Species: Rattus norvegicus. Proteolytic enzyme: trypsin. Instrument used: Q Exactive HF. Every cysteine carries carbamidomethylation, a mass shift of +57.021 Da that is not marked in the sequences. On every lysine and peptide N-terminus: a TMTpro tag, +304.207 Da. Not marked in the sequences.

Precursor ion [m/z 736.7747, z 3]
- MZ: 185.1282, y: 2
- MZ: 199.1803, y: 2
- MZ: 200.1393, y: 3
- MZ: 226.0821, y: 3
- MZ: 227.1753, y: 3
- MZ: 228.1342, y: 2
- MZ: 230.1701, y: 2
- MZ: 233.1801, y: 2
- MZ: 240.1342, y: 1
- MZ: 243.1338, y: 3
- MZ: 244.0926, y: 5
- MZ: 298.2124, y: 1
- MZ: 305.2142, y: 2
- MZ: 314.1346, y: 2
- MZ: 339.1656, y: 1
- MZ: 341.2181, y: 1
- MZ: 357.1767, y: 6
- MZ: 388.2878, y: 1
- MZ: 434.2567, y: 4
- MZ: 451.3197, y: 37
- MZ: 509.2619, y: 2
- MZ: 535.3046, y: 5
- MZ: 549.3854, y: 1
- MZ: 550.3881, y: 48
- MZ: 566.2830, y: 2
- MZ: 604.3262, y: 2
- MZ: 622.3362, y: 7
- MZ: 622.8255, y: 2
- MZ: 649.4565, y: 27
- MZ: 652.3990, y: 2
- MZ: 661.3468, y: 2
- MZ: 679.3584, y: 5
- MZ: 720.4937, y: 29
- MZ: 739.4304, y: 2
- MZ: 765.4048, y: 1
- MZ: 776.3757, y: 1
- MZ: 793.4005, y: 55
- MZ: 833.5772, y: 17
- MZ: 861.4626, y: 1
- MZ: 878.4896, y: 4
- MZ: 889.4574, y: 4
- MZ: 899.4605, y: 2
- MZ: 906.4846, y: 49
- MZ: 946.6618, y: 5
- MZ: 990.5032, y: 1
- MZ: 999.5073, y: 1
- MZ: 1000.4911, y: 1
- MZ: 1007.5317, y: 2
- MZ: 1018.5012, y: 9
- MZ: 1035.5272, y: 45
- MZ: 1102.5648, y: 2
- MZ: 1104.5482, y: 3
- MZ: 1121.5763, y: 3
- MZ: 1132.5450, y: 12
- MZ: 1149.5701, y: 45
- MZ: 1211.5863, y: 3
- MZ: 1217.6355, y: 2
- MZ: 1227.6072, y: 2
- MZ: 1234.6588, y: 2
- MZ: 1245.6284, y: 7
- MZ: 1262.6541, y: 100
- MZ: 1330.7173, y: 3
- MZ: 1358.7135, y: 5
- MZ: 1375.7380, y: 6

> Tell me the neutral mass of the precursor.
2207.302 Da, which is the difference m/z − 1.00728 multiplied by 3.

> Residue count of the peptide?
Length: 15 residues.

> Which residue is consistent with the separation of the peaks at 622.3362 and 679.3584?
The distance between the peaks is 57.0222, which fits the residue mass of glycine (G), 57.0215.

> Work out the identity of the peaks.
1262.6541 b9
793.4005 b5
906.4846 b6
550.3881 y2
1035.5272 b7
1149.5701 b8
451.3197 y1
720.4937 y4
649.4565 y3
833.5772 y5
1132.5450 b8-NH3
1018.5012 b7-NH3
1245.6284 b9-NH3
622.3362 b3
357.1767 internal NLE
1375.7380 b10
679.3584 b4
535.3046 b2
1358.7135 b10-NH3
244.0926 internal EN
946.6618 y6
434.2567 b1
889.4574 b6-NH3
878.4896 a6
200.1393 internal NL-CO
226.0821 internal EN-H2O
243.1338 internal LE
227.1753 internal LL
1121.5763 a8
228.1342 internal NL
305.2142 intact tag
1234.6588 a9
1007.5317 a7
661.3468 b4-H2O
604.3262 b3-H2O
199.1803 internal LL-CO
185.1282 internal LA
341.2181 internal NLL
765.4048 a5
298.2124 internal LLA
776.3757 b5-NH3
339.1656 internal NLE-H2O

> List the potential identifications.
ETSGNLENLLLAVVK
Chance of being right: 0.99

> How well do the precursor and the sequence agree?
The calculated m/z is 736.7747, so the error is 0.0 ppm.